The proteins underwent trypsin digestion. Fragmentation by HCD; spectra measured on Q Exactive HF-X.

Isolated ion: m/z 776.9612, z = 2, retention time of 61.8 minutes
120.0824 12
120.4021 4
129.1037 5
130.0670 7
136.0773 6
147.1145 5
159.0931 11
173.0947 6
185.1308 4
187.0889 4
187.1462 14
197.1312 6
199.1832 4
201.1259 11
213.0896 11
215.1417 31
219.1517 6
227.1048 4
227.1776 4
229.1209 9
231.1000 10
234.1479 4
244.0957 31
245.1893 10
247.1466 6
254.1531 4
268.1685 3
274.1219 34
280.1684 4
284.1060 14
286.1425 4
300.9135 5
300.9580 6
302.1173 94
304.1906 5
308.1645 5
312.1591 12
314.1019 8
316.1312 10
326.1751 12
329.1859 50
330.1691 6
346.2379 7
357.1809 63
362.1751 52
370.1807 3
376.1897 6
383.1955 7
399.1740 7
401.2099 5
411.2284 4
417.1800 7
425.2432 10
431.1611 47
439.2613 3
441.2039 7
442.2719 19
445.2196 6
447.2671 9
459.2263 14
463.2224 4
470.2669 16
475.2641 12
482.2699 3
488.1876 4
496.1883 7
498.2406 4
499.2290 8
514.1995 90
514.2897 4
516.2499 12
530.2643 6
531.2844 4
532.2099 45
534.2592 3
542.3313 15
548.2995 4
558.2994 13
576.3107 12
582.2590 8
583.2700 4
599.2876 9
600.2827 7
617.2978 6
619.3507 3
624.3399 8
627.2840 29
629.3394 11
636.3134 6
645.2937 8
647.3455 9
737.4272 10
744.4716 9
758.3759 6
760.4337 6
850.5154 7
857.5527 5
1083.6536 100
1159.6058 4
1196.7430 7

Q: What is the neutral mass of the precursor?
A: Taking the proton mass 1.00728 off the m/z and then multiplying by 2 gives 1551.908 Da.

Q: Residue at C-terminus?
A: Lysine (K).

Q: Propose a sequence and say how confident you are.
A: AGDIIPEIGQVILSK
Confidence: 99%

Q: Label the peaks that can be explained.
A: 147.1145: y1, 234.1479: y2, 744.4716: y7, 857.5527: y8, 1083.6536: y10, 542.3313: y10^2, 1196.7430: y11, 244.0957: b3, 357.1809: b4, 470.2669: b5, 129.1037: y1-18, 329.1859: a4, 442.2719: a5

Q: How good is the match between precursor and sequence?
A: Calc. m/z 776.9509, error +13.3 ppm.

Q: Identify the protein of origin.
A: DNA ligase (ligA, A0AB35G0Y7, Leuconostoc gelidum), residues 387 to 401; number of other genes with the same peptide: 1.

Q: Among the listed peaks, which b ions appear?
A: b3, b4 and b5.

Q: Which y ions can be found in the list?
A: y1, y2, y7, y8, y10 and y11.